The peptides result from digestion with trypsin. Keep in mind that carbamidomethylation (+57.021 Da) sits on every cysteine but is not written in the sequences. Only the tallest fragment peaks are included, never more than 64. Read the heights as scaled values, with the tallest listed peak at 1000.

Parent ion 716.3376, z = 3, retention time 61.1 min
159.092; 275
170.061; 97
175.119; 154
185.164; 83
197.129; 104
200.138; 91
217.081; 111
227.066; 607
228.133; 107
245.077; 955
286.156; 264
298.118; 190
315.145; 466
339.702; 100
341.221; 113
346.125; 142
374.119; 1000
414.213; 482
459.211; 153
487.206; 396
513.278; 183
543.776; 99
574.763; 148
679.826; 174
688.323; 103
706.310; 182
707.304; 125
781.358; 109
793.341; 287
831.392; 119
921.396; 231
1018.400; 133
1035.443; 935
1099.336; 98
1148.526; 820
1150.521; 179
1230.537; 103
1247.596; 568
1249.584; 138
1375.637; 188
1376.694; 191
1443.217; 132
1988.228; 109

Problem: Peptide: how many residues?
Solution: 17 residues in total.

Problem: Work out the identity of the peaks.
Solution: {"159.092": "W immonium", "175.119": "y1", "200.138": "QV-CO internal", "217.081": "a2", "227.066": "b2-H2O", "228.133": "QV internal", "245.077": "b2", "286.156": "VW internal", "315.145": "WQ internal", "341.221": "QVI internal", "346.125": "a3", "374.119": "b3", "414.213": "VWQ internal", "459.211": "a4", "487.206": "b4", "513.278": "VWQV internal", "574.763": "y9^2", "688.323": "y11^2", "706.310": "y5", "793.341": "y6", "921.396": "y7", "1035.443": "y8", "1148.526": "y9", "1247.596": "y10"}

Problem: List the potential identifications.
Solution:
- [Acetyl]-SDEIVWQVINQSFCSHR: 99%

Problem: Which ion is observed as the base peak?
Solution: At m/z 374.119 the ion is b3, which denotes the first 3 residues (SDE), charge 1+.

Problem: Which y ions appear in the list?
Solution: y1, y5, y6, y7, y8, y9, y10 and y11.

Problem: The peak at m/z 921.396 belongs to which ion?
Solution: What appears at m/z 921.396 is y7, namely the last 7 residues (QSFCSHR), charge 1+.